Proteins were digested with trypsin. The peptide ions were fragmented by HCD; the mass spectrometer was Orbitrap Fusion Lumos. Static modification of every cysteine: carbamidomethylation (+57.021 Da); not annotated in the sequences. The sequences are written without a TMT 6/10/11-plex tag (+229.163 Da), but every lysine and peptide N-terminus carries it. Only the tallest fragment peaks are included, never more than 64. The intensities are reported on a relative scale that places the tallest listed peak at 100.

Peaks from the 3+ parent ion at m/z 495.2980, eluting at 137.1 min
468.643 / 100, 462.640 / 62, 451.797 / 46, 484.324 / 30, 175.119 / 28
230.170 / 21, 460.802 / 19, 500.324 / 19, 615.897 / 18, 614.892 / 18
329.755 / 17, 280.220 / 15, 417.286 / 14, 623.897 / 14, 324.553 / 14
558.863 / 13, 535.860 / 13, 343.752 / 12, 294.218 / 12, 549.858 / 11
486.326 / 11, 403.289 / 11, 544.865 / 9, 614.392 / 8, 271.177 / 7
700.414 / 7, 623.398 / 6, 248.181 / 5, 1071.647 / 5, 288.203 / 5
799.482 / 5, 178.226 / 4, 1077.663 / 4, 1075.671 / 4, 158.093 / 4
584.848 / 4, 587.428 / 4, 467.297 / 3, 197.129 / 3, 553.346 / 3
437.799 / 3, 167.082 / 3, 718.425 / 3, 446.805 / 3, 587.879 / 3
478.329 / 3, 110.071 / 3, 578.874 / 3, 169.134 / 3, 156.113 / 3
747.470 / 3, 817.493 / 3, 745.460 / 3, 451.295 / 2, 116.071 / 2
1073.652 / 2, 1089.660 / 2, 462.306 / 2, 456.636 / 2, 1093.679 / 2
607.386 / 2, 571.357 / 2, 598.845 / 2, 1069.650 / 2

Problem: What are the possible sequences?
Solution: KVFS(ph)PVIR
Match confidence: 0.99
Other possibilities: -

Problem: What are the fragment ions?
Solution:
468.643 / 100 n/a, 462.640 / 62 parent-H3PO4³⁺, 451.797 / 46 b4-H3PO4²⁺, 484.324 / 30 y4, 175.119 / 28 y1
230.170 / 21 cleaved tag, 460.802 / 19 n/a, 500.324 / 19 b5-H3PO4²⁺, 615.897 / 18 n/a, 614.892 / 18 n/a
329.755 / 17 n/a, 280.220 / 15 n/a, 417.286 / 14 b3²⁺, 623.897 / 14 n/a, 324.553 / 14 n/a
558.863 / 13 n/a, 535.860 / 13 n/a, 343.752 / 12 b2²⁺, 294.218 / 12 b1²⁺, 549.858 / 11 b6-H3PO4²⁺
486.326 / 11 n/a, 403.289 / 11 n/a, 544.865 / 9 n/a, 614.392 / 8 n/a, 271.177 / 7 y2-NH3
700.414 / 7 y6-H3PO4, 623.398 / 6 n/a, 248.181 / 5 n/a, 1071.647 / 5 n/a, 288.203 / 5 y2
799.482 / 5 y7-H3PO4, 178.226 / 4 n/a, 1077.663 / 4 n/a, 1075.671 / 4 n/a, 158.093 / 4 y1-NH3
584.848 / 4 n/a, 587.428 / 4 b1, 467.297 / 3 y4-NH3, 197.129 / 3 int PV, 553.346 / 3 y5-H3PO4
437.799 / 3 n/a, 167.082 / 3 n/a, 718.425 / 3 n/a, 446.805 / 3 n/a, 587.879 / 3 n/a
478.329 / 3 n/a, 110.071 / 3 n/a, 578.874 / 3 n/a, 169.134 / 3 int PV-CO, 156.113 / 3 n/a
747.470 / 3 n/a, 817.493 / 3 n/a, 745.460 / 3 n/a, 451.295 / 2 n/a, 116.071 / 2 n/a
1073.652 / 2 n/a, 1089.660 / 2 n/a, 462.306 / 2 n/a, 456.636 / 2 n/a, 1093.679 / 2 n/a
607.386 / 2 n/a, 571.357 / 2 n/a, 598.845 / 2 b6²⁺, 1069.650 / 2 n/a

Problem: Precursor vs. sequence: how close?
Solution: The calculated m/z is 495.2983, so the error is -0.5 ppm.

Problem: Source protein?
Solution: Protein capicua homolog (Cic, Q924A2), residues 1400 to 1407.

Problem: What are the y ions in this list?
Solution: y1, y2 and y4.

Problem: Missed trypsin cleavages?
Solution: No cut occurred after K1, so the count is 1.